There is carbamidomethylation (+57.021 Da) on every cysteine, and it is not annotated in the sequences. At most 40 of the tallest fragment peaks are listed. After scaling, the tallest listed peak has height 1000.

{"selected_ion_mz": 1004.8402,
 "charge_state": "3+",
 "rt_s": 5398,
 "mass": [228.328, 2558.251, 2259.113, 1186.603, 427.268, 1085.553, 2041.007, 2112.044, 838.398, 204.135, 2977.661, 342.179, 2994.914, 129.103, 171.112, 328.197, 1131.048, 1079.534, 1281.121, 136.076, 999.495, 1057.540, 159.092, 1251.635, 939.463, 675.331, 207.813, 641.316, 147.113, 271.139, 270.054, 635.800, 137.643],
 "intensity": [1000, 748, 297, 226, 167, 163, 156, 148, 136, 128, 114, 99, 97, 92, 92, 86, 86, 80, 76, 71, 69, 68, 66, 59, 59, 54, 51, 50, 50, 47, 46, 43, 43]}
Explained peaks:
ion	m/z
y1	147.113
y2	204.135
y7	675.331
y8	838.398
y11	1079.534
y18(2+)	939.463
y19	2041.007
y20	2112.044
y21	2259.113
y22(2+)	1186.603
y24	2558.251
b2	171.112
y1-H2O	129.103
GGVG internal	271.139
Y immonium	136.076
Assignment: LGAGGVGELFAYQNEARTVAAVYGGDLEGK 90%
PTMs: none
Calculated mass: 3011.4989 Da
Error: -0.0 ppm
Matched intensity: 50%
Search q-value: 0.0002
Organism: Kingella kingae
Precursor neutral mass: 3011.499 Da
Residues the ladder does not order: L1-G2, A3-V6, G7-E8, Q13-V19, A20-V22, G24-E28

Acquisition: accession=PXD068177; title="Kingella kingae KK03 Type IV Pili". organism=Kingella kingae PYKK081. Proteomic identification of proteins in purified type IV pili from wild-type Kingella kingae strain KK03, used to find the minor pilins that make up the pilus. A single pilus preparation was analysed; the rest of the study used genetics, adherence, motility and transformation assays. Experimental condition: strain: KK03; genotype: wild type; material: purified type IV pili; medium: chocolate agar. Enzyme used for proteolysis: trypsin. What were the spectra measured on? Orbitrap Exploris 480.